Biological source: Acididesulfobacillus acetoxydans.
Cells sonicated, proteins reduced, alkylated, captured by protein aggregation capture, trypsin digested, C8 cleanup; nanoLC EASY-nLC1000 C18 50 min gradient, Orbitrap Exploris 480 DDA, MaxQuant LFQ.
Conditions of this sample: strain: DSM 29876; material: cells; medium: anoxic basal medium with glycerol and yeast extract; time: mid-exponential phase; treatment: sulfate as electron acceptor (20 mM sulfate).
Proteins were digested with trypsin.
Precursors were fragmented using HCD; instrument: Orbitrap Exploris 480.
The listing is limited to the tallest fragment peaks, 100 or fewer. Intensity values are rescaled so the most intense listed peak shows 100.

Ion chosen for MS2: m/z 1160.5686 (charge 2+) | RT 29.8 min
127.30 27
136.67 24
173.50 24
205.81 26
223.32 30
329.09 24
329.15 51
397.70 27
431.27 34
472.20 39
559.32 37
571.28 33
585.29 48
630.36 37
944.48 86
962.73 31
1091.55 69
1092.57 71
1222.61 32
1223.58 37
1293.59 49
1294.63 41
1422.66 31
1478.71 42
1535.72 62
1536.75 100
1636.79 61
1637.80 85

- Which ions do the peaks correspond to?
  329.15 = b(4); 431.27 = y(4); 559.32 = y(5); 571.28 = b(6); 630.36 = y(6); 944.48 = y(9); 1091.55 = y(10); 1222.61 = y(11); 1478.71 = y(14); 1535.72 = y(15); 1636.79 = y(16); 1637.80 = y(16) M+1

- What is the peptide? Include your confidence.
  VGGDLELTGGQAMFGQEAQNGIK
Estimated probability: 99%
Close rivals: n/a

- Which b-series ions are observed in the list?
  b4 and b6.

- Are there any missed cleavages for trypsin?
  Zero missed sites.